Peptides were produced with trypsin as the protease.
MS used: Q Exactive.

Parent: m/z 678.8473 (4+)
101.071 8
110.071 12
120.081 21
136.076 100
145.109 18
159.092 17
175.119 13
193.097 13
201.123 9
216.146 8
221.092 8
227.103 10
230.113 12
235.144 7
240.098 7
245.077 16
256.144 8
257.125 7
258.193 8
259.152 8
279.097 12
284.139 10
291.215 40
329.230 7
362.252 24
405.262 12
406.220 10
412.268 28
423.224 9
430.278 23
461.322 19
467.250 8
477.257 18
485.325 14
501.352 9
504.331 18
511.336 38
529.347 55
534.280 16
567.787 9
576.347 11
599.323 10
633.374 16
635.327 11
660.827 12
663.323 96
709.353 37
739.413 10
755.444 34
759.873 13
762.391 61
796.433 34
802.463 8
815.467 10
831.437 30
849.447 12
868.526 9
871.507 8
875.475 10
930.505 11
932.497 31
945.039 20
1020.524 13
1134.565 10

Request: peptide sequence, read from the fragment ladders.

The precursor appears at m/z 678.8473 with charge 4+; its neutral mass is 2711.360 Da.

Stepping through the y ions from the C-terminus, beginning from water plus a proton (19.018):
y1 291.215: +272.197 = K(+144.10)
y2 362.252: +71.037 = A
y3 461.322: +99.070 = V
y4 576.347: +115.025 = D
y5 739.413: +163.066 = Y
y6 796.433: +57.020 = G
y8 1020.524: +224.091 = a gap that fits H + S (order open)
y9 1134.565: +114.041 = N
MH+ exceeds the last y ion by 1577.80, corresponding to a gap of unknown composition

Beginning at a proton (1.007), read the b ions from the N-terminus:
b1 259.152: +258.145 = N with the terminal +144.10
b2 406.220: +147.068 = F
b3 477.257: +71.037 = A
b4 534.280: +57.023 = G
b5 663.323: +129.043 = E
b6 762.391: +99.068 = V
b7 875.475: +113.084 = L/I
b8 932.497: +57.022 = G

From b 932.497, y 1134.565 and the neutral mass: 646.31 = a gap of unknown composition

The steps fix (itraq4)-NFAGEVLG[646.31]N[224.091]GYDVAK(itraq4), where a mass stands for residues that they leave open. Each L may be isoleucine.

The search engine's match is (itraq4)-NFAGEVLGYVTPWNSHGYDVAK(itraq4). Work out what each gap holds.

646.31 = YVTPW (calculated 646.311)
224.091 = SH (calculated 224.091)
Peptide mass: 2711.359 Da (calculated).

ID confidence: 0.99
Peak assignments:
- 110.07: imm H
- 120.08: imm F
- 136.08: imm Y
- 145.11: whole tag
- 159.09: imm W
- 193.10: int. GY-CO
- 201.12: int. VT
- 221.09: int. GY
- 256.14: int. PW-CO
- 259.15: b1
- 279.10: int. YD
- 284.14: int. PW
- 291.22: y1
- 362.25: y2
- 406.22: b2
- 461.32: y3
- 467.25: y7++
- 477.26: b3
- 534.28: b4
- 567.79: y9++
- 576.35: y4
- 635.33: a5
- 660.83: y10++
- 663.32: b5
- 709.35: y11++
- 739.41: y5
- 759.87: y12++
- 762.39: b6
- 796.43: y6
- 875.48: b7
- 932.50: b8
- 1020.52: y8
- 1134.57: y9